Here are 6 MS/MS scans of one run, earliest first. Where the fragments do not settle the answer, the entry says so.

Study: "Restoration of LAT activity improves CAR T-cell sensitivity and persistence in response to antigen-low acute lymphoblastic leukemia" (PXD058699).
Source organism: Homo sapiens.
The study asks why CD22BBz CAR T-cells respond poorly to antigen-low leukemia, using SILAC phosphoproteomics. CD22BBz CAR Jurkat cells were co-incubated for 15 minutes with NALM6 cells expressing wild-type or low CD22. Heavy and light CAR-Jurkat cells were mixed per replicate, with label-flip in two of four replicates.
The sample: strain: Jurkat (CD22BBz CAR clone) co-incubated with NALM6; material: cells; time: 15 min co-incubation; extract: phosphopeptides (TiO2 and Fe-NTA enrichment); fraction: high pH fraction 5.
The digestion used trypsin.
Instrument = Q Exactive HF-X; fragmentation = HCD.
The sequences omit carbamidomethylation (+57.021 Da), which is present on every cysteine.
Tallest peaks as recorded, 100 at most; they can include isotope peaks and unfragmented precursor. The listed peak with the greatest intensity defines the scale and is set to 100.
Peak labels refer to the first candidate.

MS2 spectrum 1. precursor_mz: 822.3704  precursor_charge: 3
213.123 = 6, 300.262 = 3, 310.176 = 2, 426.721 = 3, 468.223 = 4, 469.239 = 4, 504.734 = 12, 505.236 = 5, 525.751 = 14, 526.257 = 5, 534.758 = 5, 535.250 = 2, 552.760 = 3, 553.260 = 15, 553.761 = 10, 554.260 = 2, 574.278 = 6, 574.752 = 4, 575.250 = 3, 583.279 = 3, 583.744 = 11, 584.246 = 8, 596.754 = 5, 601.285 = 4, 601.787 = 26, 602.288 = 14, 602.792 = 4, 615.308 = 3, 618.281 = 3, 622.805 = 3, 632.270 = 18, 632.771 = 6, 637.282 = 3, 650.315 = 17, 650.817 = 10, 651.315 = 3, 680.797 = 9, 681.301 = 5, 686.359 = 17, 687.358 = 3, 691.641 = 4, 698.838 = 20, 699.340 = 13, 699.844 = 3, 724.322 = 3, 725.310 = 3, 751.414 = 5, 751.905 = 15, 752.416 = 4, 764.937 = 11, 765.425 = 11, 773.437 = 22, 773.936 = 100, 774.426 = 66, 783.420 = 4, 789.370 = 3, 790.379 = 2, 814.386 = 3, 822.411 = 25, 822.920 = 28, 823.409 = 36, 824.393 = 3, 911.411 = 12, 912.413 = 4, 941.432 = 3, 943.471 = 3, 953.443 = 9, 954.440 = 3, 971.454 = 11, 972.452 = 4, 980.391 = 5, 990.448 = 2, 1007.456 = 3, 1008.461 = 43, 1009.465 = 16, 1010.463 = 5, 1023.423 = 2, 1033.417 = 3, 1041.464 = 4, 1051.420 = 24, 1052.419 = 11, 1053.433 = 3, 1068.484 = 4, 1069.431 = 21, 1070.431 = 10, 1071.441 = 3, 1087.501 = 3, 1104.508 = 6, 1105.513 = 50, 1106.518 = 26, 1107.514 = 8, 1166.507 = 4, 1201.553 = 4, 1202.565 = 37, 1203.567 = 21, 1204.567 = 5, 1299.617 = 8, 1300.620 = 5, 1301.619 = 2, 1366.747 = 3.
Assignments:
469.239	y(4)+
911.411	y(8)+
1008.461	y(9)+ +P
504.734	y(9)++
1105.513	y(10)+ +P
553.260	y(10)++
1202.565	y(11)+ +P
601.787	y(11)++
1299.617	y(12)+ +P
650.315	y(12)++
698.838	y(13)++ +P
1069.431	b(9)+
583.744	b(10)++ +P
632.270	b(11)++ +P
680.797	b(12)++ +P
990.448	y(9)-H2O+
1087.501	y(10)-H2O+
980.391	b(8)-H2O+
971.454	b(9)-H3PO4+
1051.420	b(9)-H2O+
534.758	b(10)-H3PO4++
583.279	b(11)-H3PO4++
637.282	internal PPPTED
686.359	internal PPR[+6.0201]EEA
505.236	y(9)++ 13C
553.761	y(10)++ 13C
554.260	y(10)++ 13C2
584.246	b(10)++ 13C
602.288	y(11)++ 13C
602.792	y(11)++ 13C2
632.771	b(11)++ 13C
650.817	y(12)++ 13C
651.315	y(12)++ 13C2
681.301	b(12)++ 13C
687.358	internal PPR[+6.0201]EEA 13C
699.340	y(13)++ 13C
699.844	y(13)++ 13C2
912.413	y(8)+ 13C
972.452	b(9)-H3PO4+ 13C
1009.465	y(9)+ 13C
1010.463	y(9)+ 13C2
1052.419	b(9)-H2O+ 13C
1070.431	b(9)+ 13C
1071.441	b(9)+ 13C2
1106.518	y(10)+ 13C
1107.514	y(10)+ 13C2
1203.567	y(11)+ 13C
1204.567	y(11)+ 13C2
1300.620	y(12)+ 13C
1301.619	y(12)+ 13C2
Best match: ESS[+79.9663]PPR[+6.0201]EEAPPPPPPTEDSCAK[+4.0251]
Confidence in the match: 65%
Close rivals: ES[+79.9663]SPPR[+6.0201]EEAPPPPPPTEDSCAK[+4.0251] 25%
The doubt is over which residue is modified.
Organism: Homo sapiens

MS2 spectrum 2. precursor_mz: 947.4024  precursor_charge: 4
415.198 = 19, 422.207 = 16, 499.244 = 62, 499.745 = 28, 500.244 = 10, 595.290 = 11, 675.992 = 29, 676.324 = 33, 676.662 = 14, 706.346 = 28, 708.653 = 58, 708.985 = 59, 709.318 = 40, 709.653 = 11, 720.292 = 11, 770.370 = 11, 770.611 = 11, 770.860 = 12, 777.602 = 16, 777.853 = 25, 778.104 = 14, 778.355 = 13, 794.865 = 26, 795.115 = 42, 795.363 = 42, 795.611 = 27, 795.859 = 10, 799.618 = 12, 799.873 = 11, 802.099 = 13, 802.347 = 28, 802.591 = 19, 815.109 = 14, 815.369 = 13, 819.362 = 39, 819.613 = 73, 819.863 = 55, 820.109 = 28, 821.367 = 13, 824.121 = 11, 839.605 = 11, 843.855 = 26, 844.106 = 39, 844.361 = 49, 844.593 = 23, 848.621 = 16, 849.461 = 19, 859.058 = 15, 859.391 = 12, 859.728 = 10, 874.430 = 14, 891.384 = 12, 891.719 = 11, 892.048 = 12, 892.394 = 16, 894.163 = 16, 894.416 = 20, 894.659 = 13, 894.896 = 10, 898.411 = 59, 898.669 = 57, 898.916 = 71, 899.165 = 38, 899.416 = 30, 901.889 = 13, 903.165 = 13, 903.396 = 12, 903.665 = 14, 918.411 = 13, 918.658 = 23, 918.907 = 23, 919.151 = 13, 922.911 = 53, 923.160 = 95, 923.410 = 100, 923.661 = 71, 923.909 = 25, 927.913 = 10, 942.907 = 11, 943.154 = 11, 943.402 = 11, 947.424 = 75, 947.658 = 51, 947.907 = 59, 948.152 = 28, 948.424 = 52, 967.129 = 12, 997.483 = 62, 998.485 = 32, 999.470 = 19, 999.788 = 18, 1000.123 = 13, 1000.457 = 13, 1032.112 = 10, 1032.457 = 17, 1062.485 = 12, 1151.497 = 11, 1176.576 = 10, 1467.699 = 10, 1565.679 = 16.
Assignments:
706.346	y(8)+
422.207	y(9)++ +H
997.483	y(11)+ +PG
499.244	y(11)++
821.367	y(17)++
1062.485	y(22)++
708.653	y(22)+++
891.384	y(28)+++
1032.112	y(32)+++
843.855	y(34)++++ +PT[+79.9663]
415.198	b(3)+ +IWD
595.290	b(5)-H3PO4+
1565.679	b(15)-H3PO4+
922.911	p-H3PO4++++
942.907	p-H2O++++
943.154	p-NH3++++
499.745	y(11)++ 13C
500.244	y(11)++ 13C2
708.985	y(22)+++ 13C
709.318	y(22)+++ 13C2
709.653	y(22)+++ 13C3
844.106	y(34)++++ 13C
844.361	y(34)++++ 13C2
891.719	y(28)+++ 13C
892.048	y(28)+++ 13C2
923.160	p-H3PO4++++ 13C
923.410	p-H3PO4++++ 13C2
923.661	p-H3PO4++++ 13C3
943.402	p-NH3++++ 13C
998.485	y(11)+ 13C
Best match: IWDPT[+79.9663]PSHTPAGAAT[+79.9663]PGRGDTPGHAT[+79.9663]PGHGGATSSAR
Confidence in the match: 20%
Close rivals: IWDPT[+79.9663]PSHT[+79.9663]PAGAATPGRGDTPGHAT[+79.9663]PGHGGATSSAR 15%; IWDPTPSHT[+79.9663]PAGAAT[+79.9663]PGRGDTPGHAT[+79.9663]PGHGGATSSAR 10%; IWDPTPS[+79.9663]HTPAGAAT[+79.9663]PGRGDTPGHAT[+79.9663]PGHGGATSSAR 10%
The doubt is over which residue is modified.

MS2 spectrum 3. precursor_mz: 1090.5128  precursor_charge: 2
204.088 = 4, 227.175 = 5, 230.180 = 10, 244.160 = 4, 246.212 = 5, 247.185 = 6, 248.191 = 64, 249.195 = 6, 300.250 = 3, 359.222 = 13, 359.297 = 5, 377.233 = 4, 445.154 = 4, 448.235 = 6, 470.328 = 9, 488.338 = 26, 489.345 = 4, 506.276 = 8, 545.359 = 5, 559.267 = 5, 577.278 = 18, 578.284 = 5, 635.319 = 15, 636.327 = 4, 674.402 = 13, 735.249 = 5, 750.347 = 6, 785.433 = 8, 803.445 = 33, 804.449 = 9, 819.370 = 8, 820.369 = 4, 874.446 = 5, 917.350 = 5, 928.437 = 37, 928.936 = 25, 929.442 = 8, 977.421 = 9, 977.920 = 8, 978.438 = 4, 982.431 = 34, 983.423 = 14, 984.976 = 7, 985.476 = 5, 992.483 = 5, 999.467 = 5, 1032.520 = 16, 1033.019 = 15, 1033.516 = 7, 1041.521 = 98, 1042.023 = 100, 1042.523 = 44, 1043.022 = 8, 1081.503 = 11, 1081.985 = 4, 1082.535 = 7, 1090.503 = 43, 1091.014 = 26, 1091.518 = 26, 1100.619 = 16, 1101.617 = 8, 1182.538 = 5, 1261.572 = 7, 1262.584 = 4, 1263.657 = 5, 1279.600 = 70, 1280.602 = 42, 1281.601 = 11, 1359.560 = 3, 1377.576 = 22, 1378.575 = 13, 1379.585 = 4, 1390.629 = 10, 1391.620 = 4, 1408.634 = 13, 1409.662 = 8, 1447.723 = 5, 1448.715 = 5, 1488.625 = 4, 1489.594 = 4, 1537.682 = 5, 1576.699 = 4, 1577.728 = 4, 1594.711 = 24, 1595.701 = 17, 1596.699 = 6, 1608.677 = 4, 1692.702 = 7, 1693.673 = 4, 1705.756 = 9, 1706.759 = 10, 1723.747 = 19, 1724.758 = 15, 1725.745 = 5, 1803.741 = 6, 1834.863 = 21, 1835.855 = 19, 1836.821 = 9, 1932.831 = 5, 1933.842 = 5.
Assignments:
248.191	y(2)+ +PK[+4.0251]
377.233	y(3)+ +E
506.276	y(4)+ +E
635.319	y(5)+ +E
750.347	y(6)+ +D
917.350	y(7)+ +S[+79.9663]
1377.576	y(11)+
1692.702	y(14)+ +GEE
977.421	y(16)++ +K[+4.0251]E
227.175	b(2)+ +LL
359.297	b(3)+ +K[+4.0251]
488.338	b(4)+ +E
545.359	b(5)+ +G
674.402	b(6)+ +E
803.445	b(7)+ +E
1100.619	b(10)+ +PTV
1932.831	b(16)+
230.180	y(2)-H2O+
359.222	y(3)-H2O+
819.370	y(7)-H3PO4+
982.431	y(8)-H3PO4+
1182.538	y(10)-H3PO4+
1279.600	y(11)-H3PO4+
1359.560	y(11)-H2O+
1408.634	y(12)-H3PO4+
1488.625	y(12)-H2O+
1489.594	y(12)-NH3+
1537.682	y(13)-H3PO4+
1594.711	y(14)-H3PO4+
1723.747	y(15)-H3PO4+
928.437	y(16)-H3PO4++
984.976	y(17)-H3PO4++
470.328	b(4)-H2O+
785.433	b(7)-H2O+
1447.723	b(13)-H3PO4+
1834.863	b(16)-H3PO4+
1041.521	p-H3PO4++
1081.503	p-H2O++
1081.985	p-NH3++
246.212	internal LK[+4.0251]
445.154	internal EGEE
448.235	internal K[+4.0251]EGE
249.195	y(2)+ 13C
489.345	b(4)+ 13C
636.327	y(5)+ 13C
804.449	b(7)+ 13C
820.369	y(7)-H3PO4+ 13C
928.936	y(16)-H3PO4++ 13C
929.442	y(16)-H3PO4++ 13C2
977.920	y(16)++ 13C
985.476	y(17)-H3PO4++ 13C
1042.023	p-H3PO4++ 13C
1042.523	p-H3PO4++ 13C2
1043.022	p-H3PO4++ 13C3
1101.617	b(10)+ 13C
1280.602	y(11)-H3PO4+ 13C
1281.601	y(11)-H3PO4+ 13C2
1378.575	y(11)+ 13C
1379.585	y(11)+ 13C2
1448.715	b(13)-H3PO4+ 13C
1724.758	y(15)-H3PO4+ 13C
1835.855	b(16)-H3PO4+ 13C
1933.842	b(16)+ 13C
Best match: LLK[+4.0251]EGEEPTVYS[+79.9663]DEEEPK[+4.0251]
Confidence in the match: 99%
Calculated monoisotopic mass: 2179.0061 Da
Error: +2.3 ppm
Explained intensity: 75%
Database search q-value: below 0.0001
Organism: Homo sapiens

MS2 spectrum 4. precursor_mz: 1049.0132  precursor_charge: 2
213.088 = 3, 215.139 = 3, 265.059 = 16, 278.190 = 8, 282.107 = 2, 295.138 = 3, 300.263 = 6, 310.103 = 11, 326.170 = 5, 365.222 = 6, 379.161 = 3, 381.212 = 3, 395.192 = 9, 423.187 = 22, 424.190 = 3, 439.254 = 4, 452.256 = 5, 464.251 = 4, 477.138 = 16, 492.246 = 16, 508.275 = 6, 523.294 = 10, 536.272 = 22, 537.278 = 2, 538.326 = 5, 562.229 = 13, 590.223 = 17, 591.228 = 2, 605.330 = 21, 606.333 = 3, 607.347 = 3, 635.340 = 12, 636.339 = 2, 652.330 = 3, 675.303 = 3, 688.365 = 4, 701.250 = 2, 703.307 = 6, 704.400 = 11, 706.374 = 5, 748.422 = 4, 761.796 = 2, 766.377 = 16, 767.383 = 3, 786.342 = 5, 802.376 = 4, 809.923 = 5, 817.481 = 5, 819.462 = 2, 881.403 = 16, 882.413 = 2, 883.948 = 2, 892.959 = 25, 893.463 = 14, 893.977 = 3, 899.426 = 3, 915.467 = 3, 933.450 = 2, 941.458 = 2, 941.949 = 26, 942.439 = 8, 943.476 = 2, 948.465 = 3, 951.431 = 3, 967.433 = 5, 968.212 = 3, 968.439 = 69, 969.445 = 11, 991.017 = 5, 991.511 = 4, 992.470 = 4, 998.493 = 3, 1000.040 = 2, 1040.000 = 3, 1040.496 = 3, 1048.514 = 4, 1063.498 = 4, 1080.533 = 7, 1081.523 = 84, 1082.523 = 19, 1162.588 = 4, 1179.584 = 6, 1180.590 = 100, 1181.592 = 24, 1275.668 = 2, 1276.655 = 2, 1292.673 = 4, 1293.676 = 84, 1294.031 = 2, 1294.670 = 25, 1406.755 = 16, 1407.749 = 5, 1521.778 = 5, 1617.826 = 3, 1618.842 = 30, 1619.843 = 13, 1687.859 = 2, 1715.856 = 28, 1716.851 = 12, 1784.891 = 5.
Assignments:
278.190	y(2)+ +PR[+6.0201]
365.222	y(3)+ +S
452.256	y(4)+ +S
523.294	y(5)+ +A
652.330	y(6)+ +E
766.377	y(7)+ +N
881.403	y(8)+ +D
968.439	y(9)+ +S
1081.523	y(10)+ +L
1180.590	y(11)+ +V
1293.676	y(12)+ +I
1406.755	y(13)+ +I
1521.778	y(14)+ +D
1618.842	y(15)+ +P
809.923	y(15)++
941.949	y(17)++ +PS[+79.9663]
992.470	y(18)++ +T
215.139	b(2)+ +LT
1063.498	y(10)-H2O+
1162.588	y(11)-H2O+
1275.668	y(12)-H2O+
1276.655	y(12)-NH3+
1687.859	y(16)-H3PO4+
1784.891	y(17)-H3PO4+
892.959	y(17)-H3PO4++
943.476	y(18)-H3PO4++
381.212	b(4)-H3PO4+
706.374	b(7)-H3PO4+
786.342	b(7)-H2O+
819.462	b(8)-H3PO4+
899.426	b(8)-H2O+
998.493	b(9)-H2O+
1000.040	p-H3PO4++
1040.000	p-H2O++
213.088	internal PD
265.059	internal PS[+79.9663]
326.170	internal PDI
439.254	internal PDII
477.138	internal PS[+79.9663]PD
538.326	internal PDIIV
590.223	internal PS[+79.9663]PDI
703.307	internal PS[+79.9663]PDII
591.228	internal PS[+79.9663]PDI 13C
767.383	y(7)+ 13C
882.413	y(8)+ 13C
893.463	y(17)-H3PO4++ 13C
969.445	y(9)+ 13C
1040.496	p-H2O++ 13C
1082.523	y(10)+ 13C
1181.592	y(11)+ 13C
1294.670	y(12)+ 13C
1407.749	y(13)+ 13C
1619.843	y(15)+ 13C
Best match: LTPS[+79.9663]PDIIVLSDNEASSPR[+6.0201]
Confidence in the match: 99%
Calculated monoisotopic mass: 2096.0134 Da
Error: -0.7 ppm
Explained intensity: 71%
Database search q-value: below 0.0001
Organism: Homo sapiens

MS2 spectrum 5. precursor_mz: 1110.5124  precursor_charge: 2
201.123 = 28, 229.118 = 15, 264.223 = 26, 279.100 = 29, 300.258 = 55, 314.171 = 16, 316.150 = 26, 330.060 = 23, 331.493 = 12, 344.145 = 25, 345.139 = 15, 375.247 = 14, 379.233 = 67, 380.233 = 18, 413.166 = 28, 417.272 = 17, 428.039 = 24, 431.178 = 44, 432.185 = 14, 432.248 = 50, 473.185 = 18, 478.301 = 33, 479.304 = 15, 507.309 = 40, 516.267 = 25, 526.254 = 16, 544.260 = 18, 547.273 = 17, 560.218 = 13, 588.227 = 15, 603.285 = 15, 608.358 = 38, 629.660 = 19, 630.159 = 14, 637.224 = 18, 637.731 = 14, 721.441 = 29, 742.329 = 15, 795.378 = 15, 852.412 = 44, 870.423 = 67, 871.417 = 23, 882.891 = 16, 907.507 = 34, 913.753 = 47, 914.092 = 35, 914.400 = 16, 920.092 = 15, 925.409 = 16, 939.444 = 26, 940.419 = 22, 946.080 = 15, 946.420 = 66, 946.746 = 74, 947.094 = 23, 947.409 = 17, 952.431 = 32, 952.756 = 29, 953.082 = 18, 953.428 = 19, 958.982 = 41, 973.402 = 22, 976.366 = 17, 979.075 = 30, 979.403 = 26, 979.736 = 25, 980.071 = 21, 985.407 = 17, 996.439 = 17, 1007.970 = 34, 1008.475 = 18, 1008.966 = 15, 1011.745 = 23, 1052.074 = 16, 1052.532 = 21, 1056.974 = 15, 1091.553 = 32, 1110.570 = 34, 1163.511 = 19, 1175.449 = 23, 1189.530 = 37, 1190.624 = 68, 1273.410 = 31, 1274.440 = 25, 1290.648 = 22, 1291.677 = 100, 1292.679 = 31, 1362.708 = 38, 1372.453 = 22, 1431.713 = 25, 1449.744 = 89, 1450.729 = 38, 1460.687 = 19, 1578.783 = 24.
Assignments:
264.223	y(2)+ +LK[+4.0251]
507.309	y(5)+ +GAD
608.358	y(6)+ +T
721.441	y(7)+ +L
907.507	y(9)+ +GE
1189.530	y(11)+ +S[+79.9663]D
1460.687	y(14)+ +ATV
201.123	b(2)+ +SL
316.150	b(3)+ +D
431.178	b(4)+ +D
544.260	b(5)+ +L
1091.553	y(11)-H3PO4+
1190.624	y(12)-H3PO4+
1291.677	y(13)-H3PO4+
1362.708	y(14)-H3PO4+
1449.744	y(15)-H3PO4+
1578.783	y(16)-H3PO4+
413.166	b(4)-H2O+
526.254	b(5)-H2O+
742.329	b(7)-H2O+
516.267	a(5)+
344.145	internal LDD
345.139	internal TGAD
432.185	b(4)+ 13C
1292.679	y(13)-H3PO4+ 13C
Best match: SLDDLESATVS[+79.9663]DGELTGADLK[+4.0251]
Confidence in the match: 99%
Calculated monoisotopic mass: 2219.0032 Da
Error: +3.2 ppm
Explained intensity: 33%
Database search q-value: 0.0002
Organism: Homo sapiens

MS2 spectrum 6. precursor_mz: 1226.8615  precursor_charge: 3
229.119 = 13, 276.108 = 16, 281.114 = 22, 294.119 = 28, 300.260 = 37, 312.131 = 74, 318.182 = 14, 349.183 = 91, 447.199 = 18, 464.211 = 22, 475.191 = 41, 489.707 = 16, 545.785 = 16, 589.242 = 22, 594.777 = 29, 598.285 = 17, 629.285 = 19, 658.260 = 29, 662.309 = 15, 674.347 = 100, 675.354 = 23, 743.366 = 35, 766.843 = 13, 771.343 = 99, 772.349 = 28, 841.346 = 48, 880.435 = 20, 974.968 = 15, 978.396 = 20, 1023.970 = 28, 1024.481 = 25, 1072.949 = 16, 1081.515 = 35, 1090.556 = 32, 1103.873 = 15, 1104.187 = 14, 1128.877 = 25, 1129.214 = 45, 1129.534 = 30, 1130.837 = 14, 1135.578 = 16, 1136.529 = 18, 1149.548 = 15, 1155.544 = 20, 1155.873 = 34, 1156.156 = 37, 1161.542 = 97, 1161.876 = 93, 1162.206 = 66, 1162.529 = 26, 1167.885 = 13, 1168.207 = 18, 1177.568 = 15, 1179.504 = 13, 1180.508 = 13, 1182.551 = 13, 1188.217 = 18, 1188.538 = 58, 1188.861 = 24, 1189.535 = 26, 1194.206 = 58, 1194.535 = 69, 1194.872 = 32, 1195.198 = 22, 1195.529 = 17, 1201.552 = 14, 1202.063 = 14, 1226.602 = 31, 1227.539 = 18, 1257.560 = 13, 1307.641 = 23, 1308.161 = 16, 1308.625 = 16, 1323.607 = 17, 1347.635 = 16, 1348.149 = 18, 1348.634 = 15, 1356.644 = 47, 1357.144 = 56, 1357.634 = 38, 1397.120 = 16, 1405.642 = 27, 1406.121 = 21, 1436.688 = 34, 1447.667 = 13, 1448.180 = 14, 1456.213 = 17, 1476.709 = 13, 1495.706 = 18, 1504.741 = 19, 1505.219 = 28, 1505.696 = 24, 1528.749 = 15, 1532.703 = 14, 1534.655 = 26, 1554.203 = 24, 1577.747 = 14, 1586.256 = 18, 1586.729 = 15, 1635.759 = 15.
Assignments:
349.183	y(3)+ +SSR
464.211	y(4)+ +D
674.347	y(6)+ +PL
841.346	y(7)+ +S[+79.9663]
978.396	y(8)+ +H
489.707	y(8)++
1188.538	y(10)+ +PL
594.777	y(10)++
1072.949	y(19)++
1405.642	y(25)++
312.131	b(3)+ +SSH
475.191	b(4)+ +Y
589.242	b(6)+ +GG
1179.504	b(11)+
1534.655	b(14)+ +NQI
743.366	y(7)-H3PO4+
880.435	y(8)-H3PO4+
1090.556	y(10)-H3PO4+
545.785	y(10)-H3PO4++
1257.560	y(11)-H3PO4+
629.285	y(11)-H3PO4++
1532.703	y(13)-H3PO4+
766.843	y(13)-H3PO4++
1023.970	y(19)-H3PO4++
1201.552	y(22)-H3PO4++
1356.644	y(25)-H3PO4++
294.119	b(3)-H2O+
658.260	b(7)-H3PO4+
771.343	b(8)-H3PO4+
1081.515	b(11)-H3PO4+
598.285	b(12)-H3PO4++
1323.607	b(13)-H3PO4+
662.309	b(13)-H3PO4++
1436.688	b(14)-H3PO4+
447.199	a(4)+
1194.206	p-H3PO4+++
229.119	internal LD
675.354	y(6)+ 13C
772.349	b(8)-H3PO4+ 13C
1024.481	y(19)-H3PO4++ 13C
1180.508	b(11)+ 13C
1189.535	y(10)+ 13C
1194.535	p-H3PO4+++ 13C
1194.872	p-H3PO4+++ 13C2
1195.198	p-H3PO4+++ 13C3
1202.063	y(22)-H3PO4++ 13C
1357.144	y(25)-H3PO4++ 13C
1357.634	y(25)-H3PO4++ 13C2
Best match: SSHYGGS[+79.9663]LPNVNQIGSGLAEFQS[+79.9663]PLHS[+79.9663]PLDSSR
Confidence in the match: 98%
Calculated monoisotopic mass: 3677.5590 Da
Error: +1.0 ppm
Explained intensity: 56%
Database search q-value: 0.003
Organism: Homo sapiens